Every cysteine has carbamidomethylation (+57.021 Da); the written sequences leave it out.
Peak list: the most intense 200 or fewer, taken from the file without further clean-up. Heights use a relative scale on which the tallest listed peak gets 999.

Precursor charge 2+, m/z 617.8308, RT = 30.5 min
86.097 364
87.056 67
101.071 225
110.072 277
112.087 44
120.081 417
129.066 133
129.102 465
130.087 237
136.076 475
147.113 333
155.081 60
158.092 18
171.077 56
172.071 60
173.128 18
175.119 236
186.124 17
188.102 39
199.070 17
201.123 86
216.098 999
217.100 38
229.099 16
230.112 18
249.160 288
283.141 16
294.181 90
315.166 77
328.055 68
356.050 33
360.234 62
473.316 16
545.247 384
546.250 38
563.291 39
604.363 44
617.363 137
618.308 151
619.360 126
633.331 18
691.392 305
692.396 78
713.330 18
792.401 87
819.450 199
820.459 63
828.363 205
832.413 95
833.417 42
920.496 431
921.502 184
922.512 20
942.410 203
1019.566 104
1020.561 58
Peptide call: TNVTQSMIGRK (prob. 99%)
Share of listed intensity explained: 55%
Backbone bonds with an ion: 8 of 10
Stretches of unproven order: T1-N2, G9-R10
Fragment assignments: imm(L/I) at 86.097, imm(N) at 87.056, imm(Q) at 101.071, imm(R-17) at 112.087, y1-18 at 129.102, y1-17 at 130.087, y1 at 147.113, int VT-28 at 173.128, a2 at 188.102, b2-17 at 199.070, int VT at 201.123, b2 at 216.098, b2 iso1 at 217.100, int TQ at 230.112, b3 at 315.166, y3 at 360.234, y4 at 473.316, y5 at 604.363, y6 at 691.392, y6 iso1 at 692.396, y7 at 819.450, y7 iso1 at 820.459, y8 at 920.496, y8 iso1 at 921.502, y8 iso2 at 922.512, y9 at 1019.566, y9 iso1 at 1020.561

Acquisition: The sample under study is from Arabidopsis thaliana. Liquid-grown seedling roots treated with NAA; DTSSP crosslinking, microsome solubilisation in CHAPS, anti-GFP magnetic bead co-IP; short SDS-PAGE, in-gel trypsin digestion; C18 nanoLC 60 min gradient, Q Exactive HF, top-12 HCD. Experimental condition: strain: Col-0; material: roots; treatment: naphthyl acetic acid; dose: 5 µM; time: 3 days after treatment (17 days growth); medium: 0.3x Murashige and Skoog, 1% sucrose, liquid; extract: anti-GFP co-immunoprecipitation of crosslinked microsomes. Proteolysis: trypsin.